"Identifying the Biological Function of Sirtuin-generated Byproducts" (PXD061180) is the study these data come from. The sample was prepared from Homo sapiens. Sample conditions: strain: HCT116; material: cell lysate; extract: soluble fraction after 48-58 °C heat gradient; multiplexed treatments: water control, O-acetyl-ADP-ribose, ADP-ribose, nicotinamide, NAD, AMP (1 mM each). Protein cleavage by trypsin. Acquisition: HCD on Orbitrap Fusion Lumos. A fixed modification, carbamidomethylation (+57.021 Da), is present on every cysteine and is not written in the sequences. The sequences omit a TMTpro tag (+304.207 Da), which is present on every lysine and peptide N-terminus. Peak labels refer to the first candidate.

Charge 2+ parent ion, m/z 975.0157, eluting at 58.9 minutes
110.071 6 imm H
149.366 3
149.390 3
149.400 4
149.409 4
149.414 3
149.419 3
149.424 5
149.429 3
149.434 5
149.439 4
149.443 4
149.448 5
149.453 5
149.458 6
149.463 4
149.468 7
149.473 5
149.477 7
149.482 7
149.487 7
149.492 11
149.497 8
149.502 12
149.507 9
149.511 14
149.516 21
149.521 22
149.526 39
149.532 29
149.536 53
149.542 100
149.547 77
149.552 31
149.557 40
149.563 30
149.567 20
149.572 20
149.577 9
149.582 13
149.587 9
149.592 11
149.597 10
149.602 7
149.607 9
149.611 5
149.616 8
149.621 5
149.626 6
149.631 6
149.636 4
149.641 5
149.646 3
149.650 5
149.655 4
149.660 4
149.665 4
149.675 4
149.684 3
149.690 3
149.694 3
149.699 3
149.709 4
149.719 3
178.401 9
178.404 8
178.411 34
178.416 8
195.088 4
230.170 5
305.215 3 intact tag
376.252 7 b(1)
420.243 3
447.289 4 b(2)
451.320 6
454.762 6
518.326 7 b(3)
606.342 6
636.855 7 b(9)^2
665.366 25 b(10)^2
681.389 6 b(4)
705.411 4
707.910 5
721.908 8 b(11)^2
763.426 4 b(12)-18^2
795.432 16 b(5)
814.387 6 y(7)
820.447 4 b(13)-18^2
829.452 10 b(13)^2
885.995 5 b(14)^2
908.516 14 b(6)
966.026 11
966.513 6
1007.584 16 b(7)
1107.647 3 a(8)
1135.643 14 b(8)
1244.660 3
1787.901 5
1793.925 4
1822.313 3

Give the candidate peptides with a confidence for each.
{"AAAYNLVQHGITNLC": "confident, 99%"}

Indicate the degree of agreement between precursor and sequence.
By calculation the m/z is 975.0153, which means an error of +0.4 ppm.